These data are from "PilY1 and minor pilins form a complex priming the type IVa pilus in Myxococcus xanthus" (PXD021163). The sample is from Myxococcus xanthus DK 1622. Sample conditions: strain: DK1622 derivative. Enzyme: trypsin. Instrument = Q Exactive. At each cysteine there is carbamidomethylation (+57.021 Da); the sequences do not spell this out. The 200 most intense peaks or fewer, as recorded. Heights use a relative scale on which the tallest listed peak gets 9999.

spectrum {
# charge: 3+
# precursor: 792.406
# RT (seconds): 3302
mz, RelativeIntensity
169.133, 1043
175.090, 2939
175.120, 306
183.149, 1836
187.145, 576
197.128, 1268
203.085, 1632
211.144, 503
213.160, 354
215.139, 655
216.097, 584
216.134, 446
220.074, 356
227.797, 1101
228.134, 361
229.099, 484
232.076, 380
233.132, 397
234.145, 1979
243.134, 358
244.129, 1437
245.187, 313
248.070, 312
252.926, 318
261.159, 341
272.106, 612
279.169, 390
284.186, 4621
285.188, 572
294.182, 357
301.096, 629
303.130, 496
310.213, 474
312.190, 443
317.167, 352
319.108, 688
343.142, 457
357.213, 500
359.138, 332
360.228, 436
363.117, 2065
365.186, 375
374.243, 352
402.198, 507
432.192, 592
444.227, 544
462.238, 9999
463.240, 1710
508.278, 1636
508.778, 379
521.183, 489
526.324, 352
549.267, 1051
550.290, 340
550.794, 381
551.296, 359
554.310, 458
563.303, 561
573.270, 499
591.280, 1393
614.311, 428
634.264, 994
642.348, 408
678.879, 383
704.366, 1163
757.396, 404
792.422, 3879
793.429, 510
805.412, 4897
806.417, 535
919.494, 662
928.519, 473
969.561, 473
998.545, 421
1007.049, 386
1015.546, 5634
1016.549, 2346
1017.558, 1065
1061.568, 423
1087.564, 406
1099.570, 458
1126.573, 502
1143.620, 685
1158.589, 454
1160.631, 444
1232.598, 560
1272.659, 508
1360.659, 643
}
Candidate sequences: {"MACSALIDKLEQPITLEPMSK": 0.99}
Modifications: only the fixed ones
Elemental formula: C102H175N25O33S3
Monoisotopic mass: 2374.1946 Da
Share of listed intensity explained: 69%
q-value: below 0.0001
Protein: succinate dehydrogenase (sdhB, Q1D6J0)
Taxon: Myxococcus xanthus
Precursor neutral mass: 2374.196 Da
Order taken from the database: M1-A2, S4-A5, I7-L10, P13-I14, S20-K21
Identified fragments:
175.090  a2
183.149  int PI-CO
187.145  int IT-CO
197.128  int IT-H2O
203.085  b2
211.144  int PI
215.139  int IT
216.134  y2-H2O
220.074  int CS-CO
229.099  int PM
232.076  int AC
234.145  y2
243.134  int LE
244.129  int DK
248.070  int CS
294.182  int PIT-H2O
301.096  int ACS-H2O
312.190  int PIT
319.108  int ACS
357.213  int IDK
363.117  b3
365.186  y3
432.192  int CSAL
444.227  y4-H2O
462.238  y4
463.240  y4+i
508.278  y9^2
508.778  y9^2+i
521.183  b5
563.303  y10-H2O^2
573.270  y5-H2O
591.280  y5
634.264  b6
704.366  y6
805.412  y7
806.417  y7+i
919.494  y16-NH3^2
998.545  y18-NH3^2
1007.049  y18^2
1015.546  y9
1016.549  y9+i
1017.558  y9+2i
1126.573  y10-NH3
1143.620  y10
1232.598  b11
1272.659  y11
1360.659  b12